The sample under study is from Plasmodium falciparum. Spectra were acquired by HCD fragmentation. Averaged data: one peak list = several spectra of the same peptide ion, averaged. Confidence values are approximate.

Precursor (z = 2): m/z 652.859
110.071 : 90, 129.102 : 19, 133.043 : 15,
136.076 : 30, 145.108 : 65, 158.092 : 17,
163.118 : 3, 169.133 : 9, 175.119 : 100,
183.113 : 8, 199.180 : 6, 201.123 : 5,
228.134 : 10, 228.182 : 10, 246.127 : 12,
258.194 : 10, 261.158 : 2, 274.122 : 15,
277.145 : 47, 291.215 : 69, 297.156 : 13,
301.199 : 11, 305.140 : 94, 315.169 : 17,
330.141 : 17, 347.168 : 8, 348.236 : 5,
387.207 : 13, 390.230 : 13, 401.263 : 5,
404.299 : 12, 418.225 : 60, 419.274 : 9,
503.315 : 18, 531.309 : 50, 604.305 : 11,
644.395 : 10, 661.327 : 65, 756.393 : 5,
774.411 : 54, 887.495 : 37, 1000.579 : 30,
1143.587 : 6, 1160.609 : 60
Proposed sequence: [+144.1021]-C[+57.0215]LLLGGSIGDR (very strong, 99%)
Formula: C52[13C]3H97N16[15N]O17S
Share of listed intensity explained: 64%
Residues whose order the peaks leave open: G6-I8, G9-D10
Annotation:
110.071 : 90 <unknown>, 129.102 : 19 <unknown>, 133.043 : 15 <C(cam) immonium>,
136.076 : 30 <unknown>, 145.108 : 65 <intact tag>, 158.092 : 17 <y(1)-17>,
163.118 : 3 <unknown>, 169.133 : 9 <unknown>, 175.119 : 100 <y(1)>,
183.113 : 8 <internal-SI-18>, 199.180 : 6 <unknown>, 201.123 : 5 <internal-SI>,
228.134 : 10 <internal-LGG>, 228.182 : 10 <unknown>, 246.127 : 12 <unknown>,
258.194 : 10 <unknown>, 261.158 : 2 <unknown>, 274.122 : 15 <unknown>,
277.145 : 47 <a(1)>, 291.215 : 69 <unknown>, 297.156 : 13 <unknown>,
301.199 : 11 <unknown>, 305.140 : 94 <b(1)>, 315.169 : 17 <internal-LGGS>,
330.141 : 17 <y(3)-17>, 347.168 : 8 <y(3)>, 348.236 : 5 <unknown>,
387.207 : 13 <unknown>, 390.230 : 13 <a(2)>, 401.263 : 5 <unknown>,
404.299 : 12 <unknown>, 418.225 : 60 <b(2)>, 419.274 : 9 <unknown>,
503.315 : 18 <a(3)>, 531.309 : 50 <b(3)>, 604.305 : 11 <y(6)>,
644.395 : 10 <b(4)>, 661.327 : 65 <y(7)>, 756.393 : 5 <unknown>,
774.411 : 54 <y(8)>, 887.495 : 37 <y(9)>, 1000.579 : 30 <y(10)>,
1143.587 : 6 <unknown>, 1160.609 : 60 <unknown>